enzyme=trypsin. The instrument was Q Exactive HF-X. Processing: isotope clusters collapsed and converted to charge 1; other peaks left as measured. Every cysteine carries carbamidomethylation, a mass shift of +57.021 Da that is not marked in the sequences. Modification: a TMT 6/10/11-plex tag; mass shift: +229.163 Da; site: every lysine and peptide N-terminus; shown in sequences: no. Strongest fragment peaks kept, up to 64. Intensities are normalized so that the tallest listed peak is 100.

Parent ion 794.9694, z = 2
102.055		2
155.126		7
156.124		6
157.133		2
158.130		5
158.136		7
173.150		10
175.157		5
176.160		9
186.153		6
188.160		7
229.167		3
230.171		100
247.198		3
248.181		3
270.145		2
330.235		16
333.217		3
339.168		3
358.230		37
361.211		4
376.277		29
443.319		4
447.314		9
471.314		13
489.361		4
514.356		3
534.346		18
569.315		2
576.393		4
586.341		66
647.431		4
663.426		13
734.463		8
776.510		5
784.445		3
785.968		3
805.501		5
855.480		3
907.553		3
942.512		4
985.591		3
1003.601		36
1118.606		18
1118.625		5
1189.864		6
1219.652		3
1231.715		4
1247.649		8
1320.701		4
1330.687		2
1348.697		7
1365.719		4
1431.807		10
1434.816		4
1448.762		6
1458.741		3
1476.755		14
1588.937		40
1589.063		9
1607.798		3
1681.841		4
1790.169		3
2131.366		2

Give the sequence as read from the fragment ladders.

The precursor is at m/z 794.9694, its charge is 2+, and its neutral mass is 1587.924 Da.

y-ion ladder, read starting at the C-terminus, from H2O plus a proton (19.018):
y1 376.277: +357.259 = K(+229.16)
y2 447.314: +71.037 = A
y3 534.346: +87.032 = S
y4 647.431: +113.085 = L/I
y5 734.463: +87.032 = S
y6 805.501: +71.038 = A
y8 1003.601: +198.100 = perhaps P + T (order unknown)
y9 1118.625: +115.024 = D
y10 1231.715: +113.090 = L/I
Between the last y ion and the whole peptide (MH+): 357.22 = Q with the terminal +229.16

b series from the N-terminal end, starting value H+ (1.007):
b1 358.230: +357.223 = Q with the terminal +229.16
b2 471.314: +113.084 = L/I
b3 586.341: +115.027 = D
b5 784.445: +198.104 = perhaps P + T (order unknown)
b6 855.480: +71.035 = A
b7 942.512: +87.032 = S

Result: QLD<198.104>ASLSAK, incomplete where a mass is shown. L stands for leucine or isoleucine, which have the same mass.

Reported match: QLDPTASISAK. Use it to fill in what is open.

- PT: calculated 198.100, observed 198.104
The peptide's calculated mass is 1587.924 Da.

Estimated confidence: 99%
Peak assignments: 230.17 -> intact tag | 270.15 -> int. PTA | 330.24 -> a1 | 358.23 -> b1 | 376.28 -> y1 | 443.32 -> a2 | 447.31 -> y2 | 471.31 -> b2 | 534.35 -> y3 | 569.32 -> b3-NH3 | 586.34 -> b3 | 647.43 -> y4 | 734.46 -> y5 | 784.45 -> b5 | 785.97 -> precursor-H2O²⁺ | 805.50 -> y6 | 855.48 -> b6 | 942.51 -> b7 | 985.59 -> y8-H2O | 1003.60 -> y8 | 1118.63 -> y9 | 1231.72 -> y10 | 1588.94 -> precursor